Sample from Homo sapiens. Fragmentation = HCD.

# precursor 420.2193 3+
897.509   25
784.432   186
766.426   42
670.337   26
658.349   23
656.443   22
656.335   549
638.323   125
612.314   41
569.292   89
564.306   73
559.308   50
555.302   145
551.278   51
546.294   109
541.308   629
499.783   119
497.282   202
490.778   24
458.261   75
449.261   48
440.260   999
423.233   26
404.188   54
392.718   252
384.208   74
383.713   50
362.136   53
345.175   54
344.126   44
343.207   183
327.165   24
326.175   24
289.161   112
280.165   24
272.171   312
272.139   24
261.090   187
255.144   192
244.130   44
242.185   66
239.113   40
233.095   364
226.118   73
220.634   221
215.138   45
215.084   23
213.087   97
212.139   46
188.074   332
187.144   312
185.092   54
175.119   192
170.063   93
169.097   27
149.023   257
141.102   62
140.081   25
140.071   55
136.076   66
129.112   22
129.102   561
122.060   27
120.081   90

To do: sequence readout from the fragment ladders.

The neutral mass of the precursor (m/z 420.2193, 3+) is 1257.636 Da.

y ions, from the C-terminus, starting at water plus a proton (19.018):
y1 175.119: +156.101 = R
y2 272.171: +97.052 = P
y3 343.207: +71.036 = A
y4 440.260: +97.053 = P
y5 541.308: +101.048 = T
y6 656.335: +115.027 = possibly D
y7 784.432: +128.097 = K
y8 897.509: +113.077 = L/I
Intact peptide (MH+) less the final y ion: 361.13 = an open gap

The b ladder begins at 1.007 (a proton) and is read from the N-terminus:
b2 261.090: +260.083 = tentatively E + M, order unknown
b3 362.136: +101.046 = T

Together the steps give [260.083]TLK[115.027]TPAPR, with each open stretch written as its mass. Mass does not tell L from I, so L stands for either.

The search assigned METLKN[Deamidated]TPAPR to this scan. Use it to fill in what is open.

Gap 260.083 -> ME (260.083)
Gap 115.027 -> N[Deamidated] (115.027)
The peptide's calculated mass is 1257.639 Da.

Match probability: 0.99
Annotation: y1 +R at 175.119 | y2 +P at 272.171 | y3 +A at 343.207 | y4 +P at 440.260 | y4 2+ at 220.634 | y5 +T at 541.308 | y6 +N[Deamidated] at 656.335 | y7 +K at 784.432 | y7 2+ at 392.718 | y8 +L at 897.509 | y8 2+ at 449.261 | y9 2+ +T at 499.783 | y10 2+ +E at 564.306 | b2 +ME at 261.090 | b3 +T at 362.136 | y2-NH3 at 255.144 | y4-NH3 at 423.233 | y6-H2O at 638.323 | y7-H2O at 766.426 | y7-H2O 2+ at 383.713 | y7-NH3 2+ at 384.208 | y9-H2O 2+ at 490.778 | y10-H2O 2+ at 555.302 | b3-H2O at 344.126 | a2 at 233.095 | internal-PA-CO at 141.102 | internal-PA at 169.097 | internal-TL-CO at 187.144 | internal-TL at 215.138 | internal-LK at 242.185 | internal-KN[Deamidated] at 244.130 | internal-KN[Deamidated]T-H2O at 327.165 | internal-KN[Deamidated]T at 345.175 | internal-TLKN[Deamidated] at 458.261 | immonium R at 129.112